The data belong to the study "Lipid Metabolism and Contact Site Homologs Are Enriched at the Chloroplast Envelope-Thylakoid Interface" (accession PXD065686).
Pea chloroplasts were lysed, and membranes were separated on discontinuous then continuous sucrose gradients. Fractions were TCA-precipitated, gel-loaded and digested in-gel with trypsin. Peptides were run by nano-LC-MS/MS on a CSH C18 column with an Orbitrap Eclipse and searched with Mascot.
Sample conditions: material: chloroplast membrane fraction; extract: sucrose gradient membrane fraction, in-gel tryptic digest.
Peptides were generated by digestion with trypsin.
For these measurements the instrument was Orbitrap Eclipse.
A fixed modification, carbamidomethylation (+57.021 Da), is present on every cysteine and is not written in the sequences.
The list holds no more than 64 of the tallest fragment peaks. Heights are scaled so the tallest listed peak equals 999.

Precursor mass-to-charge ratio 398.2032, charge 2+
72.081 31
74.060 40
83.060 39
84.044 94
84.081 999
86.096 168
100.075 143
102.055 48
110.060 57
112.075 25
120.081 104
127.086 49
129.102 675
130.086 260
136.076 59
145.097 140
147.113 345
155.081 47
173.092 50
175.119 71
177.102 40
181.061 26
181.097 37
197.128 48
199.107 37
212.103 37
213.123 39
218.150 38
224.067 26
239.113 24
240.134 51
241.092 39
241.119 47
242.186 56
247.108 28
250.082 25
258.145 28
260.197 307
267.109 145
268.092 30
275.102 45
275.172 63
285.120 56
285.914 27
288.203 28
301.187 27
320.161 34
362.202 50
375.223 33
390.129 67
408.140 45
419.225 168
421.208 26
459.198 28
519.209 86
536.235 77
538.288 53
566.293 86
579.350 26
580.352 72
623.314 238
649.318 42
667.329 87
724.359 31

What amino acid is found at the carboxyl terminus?
Lysine [K].

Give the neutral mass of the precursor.
Take the m/z, subtract 1.00728, multiply what remains by 2, and you get 794.392 Da.

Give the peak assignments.
y1 +K at 147.113; y2 +A at 218.150; y3 +G at 275.172; y4 +S at 362.202; y5 +G at 419.225; y6 +F at 566.293; y7 +G at 623.314; y8 +T at 724.359; b2 +AT at 173.092; y1-H2O at 129.102; y1-NH3 at 130.086; y3-NH3 at 258.145; b2-H2O at 155.081; b3-H2O at 212.103; a2 at 145.097; Imm-T at 74.060; Imm-K-NH3 at 84.081; Imm-F at 120.081

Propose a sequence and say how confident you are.
ATGFGSGAK
Certainty: 99%
Close rivals: none in contention